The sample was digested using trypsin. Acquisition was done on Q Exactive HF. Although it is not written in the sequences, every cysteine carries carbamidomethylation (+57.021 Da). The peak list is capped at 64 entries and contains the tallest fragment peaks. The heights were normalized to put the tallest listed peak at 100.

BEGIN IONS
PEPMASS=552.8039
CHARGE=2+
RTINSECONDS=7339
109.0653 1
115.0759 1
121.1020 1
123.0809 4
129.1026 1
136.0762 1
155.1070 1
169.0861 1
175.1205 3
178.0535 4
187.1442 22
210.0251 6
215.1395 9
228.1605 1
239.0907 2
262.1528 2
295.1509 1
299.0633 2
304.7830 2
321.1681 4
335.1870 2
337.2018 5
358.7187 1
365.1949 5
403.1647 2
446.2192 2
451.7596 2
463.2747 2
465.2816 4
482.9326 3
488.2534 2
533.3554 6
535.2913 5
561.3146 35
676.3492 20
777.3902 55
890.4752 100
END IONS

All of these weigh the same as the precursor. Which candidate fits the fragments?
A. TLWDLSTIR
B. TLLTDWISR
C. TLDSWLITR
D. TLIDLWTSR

Candidate B. Matching the b and y ions to the spectrum gives 3 for A, 7 for B, 3 for C and 5 for D.

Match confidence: 99%
Explained peaks: y(7) 890.4752; y(6) 777.3902; y(4) 561.3146; a(2) 187.1442; y(5) 676.3492; b(2) 215.1395; y(1) 175.1205; int(TDW) 403.1647; y(2) 262.1528